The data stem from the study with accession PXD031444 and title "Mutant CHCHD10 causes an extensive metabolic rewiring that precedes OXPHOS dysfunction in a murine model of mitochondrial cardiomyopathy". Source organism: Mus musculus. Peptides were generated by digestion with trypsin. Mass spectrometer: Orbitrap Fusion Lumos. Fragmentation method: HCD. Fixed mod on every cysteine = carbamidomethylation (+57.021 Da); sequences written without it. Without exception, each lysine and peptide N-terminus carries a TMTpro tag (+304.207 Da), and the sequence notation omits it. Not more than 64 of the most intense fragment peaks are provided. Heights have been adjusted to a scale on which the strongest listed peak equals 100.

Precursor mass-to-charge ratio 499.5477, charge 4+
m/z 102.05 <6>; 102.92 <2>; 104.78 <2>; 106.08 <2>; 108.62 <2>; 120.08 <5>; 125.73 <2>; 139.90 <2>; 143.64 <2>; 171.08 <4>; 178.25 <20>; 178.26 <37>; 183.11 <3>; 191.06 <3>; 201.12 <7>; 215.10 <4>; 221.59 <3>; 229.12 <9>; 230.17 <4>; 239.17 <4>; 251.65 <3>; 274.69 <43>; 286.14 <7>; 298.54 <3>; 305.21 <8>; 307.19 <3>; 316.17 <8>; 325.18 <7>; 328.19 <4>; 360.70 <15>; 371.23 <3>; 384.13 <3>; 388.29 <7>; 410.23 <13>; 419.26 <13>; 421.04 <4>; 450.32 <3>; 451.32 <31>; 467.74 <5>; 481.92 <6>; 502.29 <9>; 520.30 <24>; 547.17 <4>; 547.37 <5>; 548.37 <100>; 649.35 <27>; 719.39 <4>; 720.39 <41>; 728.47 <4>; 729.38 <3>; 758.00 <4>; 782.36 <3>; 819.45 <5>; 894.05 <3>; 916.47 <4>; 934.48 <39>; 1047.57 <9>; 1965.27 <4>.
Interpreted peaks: y1 +K 451.32, y2 +P 548.37, y2++ 274.69, b1 +N 419.26, b2 +T 520.30, b3 +E 649.35, b4 +A 720.39, b5 +V 819.45, b6 +D 934.48, b7 +L 1047.57, b2-H2O 502.29, b6-H2O 916.47, internal VT-H2O 183.11, internal VT 201.12, internal VD 215.10, internal DL 229.12, internal AVD 286.14, internal VDL 328.19, imm(E) 102.05, intact tag 305.21
Best candidate: NTEAVDLVTSLPK 99%
Chemical formula: C76[13C]14H153N17[15N]4O28
Theoretical neutral mass: 1994.1545 Da
Precursor mass error: +3.6 ppm
Share of listed intensity explained: 65%
Backbone bonds with an ion: 9 of 12
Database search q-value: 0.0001
Protein match: Large ribosomal subunit protein bL27m (Mrpl27, Q99N92)
Precursor neutral mass: 1994.162 Da
Residues whose order the peaks leave open: V8-L11